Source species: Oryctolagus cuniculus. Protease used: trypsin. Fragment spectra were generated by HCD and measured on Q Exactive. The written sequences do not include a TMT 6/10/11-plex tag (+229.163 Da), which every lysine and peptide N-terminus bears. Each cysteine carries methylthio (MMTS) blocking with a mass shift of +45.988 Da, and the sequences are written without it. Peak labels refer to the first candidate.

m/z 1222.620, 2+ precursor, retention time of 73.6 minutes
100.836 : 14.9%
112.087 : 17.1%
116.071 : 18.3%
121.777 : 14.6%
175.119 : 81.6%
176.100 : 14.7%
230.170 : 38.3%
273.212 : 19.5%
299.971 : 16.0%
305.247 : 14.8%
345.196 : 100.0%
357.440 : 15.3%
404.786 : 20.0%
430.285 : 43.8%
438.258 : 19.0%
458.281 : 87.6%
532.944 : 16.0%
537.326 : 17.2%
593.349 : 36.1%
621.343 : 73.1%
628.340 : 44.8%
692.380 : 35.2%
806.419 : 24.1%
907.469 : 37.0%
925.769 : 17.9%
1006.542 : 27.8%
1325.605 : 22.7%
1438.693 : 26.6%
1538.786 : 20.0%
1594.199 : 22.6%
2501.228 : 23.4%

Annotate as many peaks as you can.
345.196 -> b1, 458.281 -> b2, 175.119 -> y1, 621.343 -> b3, 628.340 -> y6, 430.285 -> a2, 230.170 -> cleaved tag, 907.469 -> b6, 593.349 -> a3, 692.380 -> b4, 1006.542 -> b7, 1438.693 -> y14, 806.419 -> b5, 1325.605 -> y13, 112.087 -> immonium R-NH3

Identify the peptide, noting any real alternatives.
DLYANTVLSGGTTMYPGIADR 0.99